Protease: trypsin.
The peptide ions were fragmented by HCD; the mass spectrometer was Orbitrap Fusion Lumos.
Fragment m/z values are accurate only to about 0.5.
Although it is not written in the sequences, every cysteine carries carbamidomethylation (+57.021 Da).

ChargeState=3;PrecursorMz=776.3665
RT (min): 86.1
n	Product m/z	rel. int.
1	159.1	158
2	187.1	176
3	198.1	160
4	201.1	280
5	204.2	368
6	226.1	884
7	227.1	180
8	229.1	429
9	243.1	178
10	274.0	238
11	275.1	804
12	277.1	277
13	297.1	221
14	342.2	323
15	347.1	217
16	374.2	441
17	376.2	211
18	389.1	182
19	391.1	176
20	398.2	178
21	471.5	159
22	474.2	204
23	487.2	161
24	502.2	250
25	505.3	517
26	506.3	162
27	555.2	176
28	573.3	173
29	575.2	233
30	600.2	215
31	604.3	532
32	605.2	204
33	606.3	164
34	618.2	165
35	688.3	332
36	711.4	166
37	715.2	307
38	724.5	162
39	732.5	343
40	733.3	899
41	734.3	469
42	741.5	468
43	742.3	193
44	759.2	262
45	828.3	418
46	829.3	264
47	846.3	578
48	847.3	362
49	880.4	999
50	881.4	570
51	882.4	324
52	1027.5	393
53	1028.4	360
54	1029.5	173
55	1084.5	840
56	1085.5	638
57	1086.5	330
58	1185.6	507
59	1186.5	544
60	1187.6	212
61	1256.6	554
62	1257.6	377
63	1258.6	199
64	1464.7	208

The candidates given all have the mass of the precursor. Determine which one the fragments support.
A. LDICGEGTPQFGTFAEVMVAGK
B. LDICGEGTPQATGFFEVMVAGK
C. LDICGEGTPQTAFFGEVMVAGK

Select B (LDICGEGTPQATGFFEVMVAGK). b and y ions with a match: 14 for A, 17 for B and 14 for C.

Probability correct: 90%
Assigned peaks:
y2-NH3 187.1
a2 201.1
y2 204.2
b2 229.1
y3 275.1
b3 342.2
y4 374.2
a4 474.2
y5-H2O 487.2
b4 502.2
y5 505.3
y5 isotope 506.3
y6 604.3
y6 isotope 605.2
b6 688.3
b14^2+ 724.5
y7 733.3
y7 isotope 734.3
y14^2+ 741.5
b8 846.3
b8 isotope 847.3
y8 880.4
y8 isotope 881.4
y9 1027.5
y10 1084.5
y10 isotope 1085.5
y11 1185.6
y12 1256.6
y12 isotope 1257.6
y14-NH3 1464.7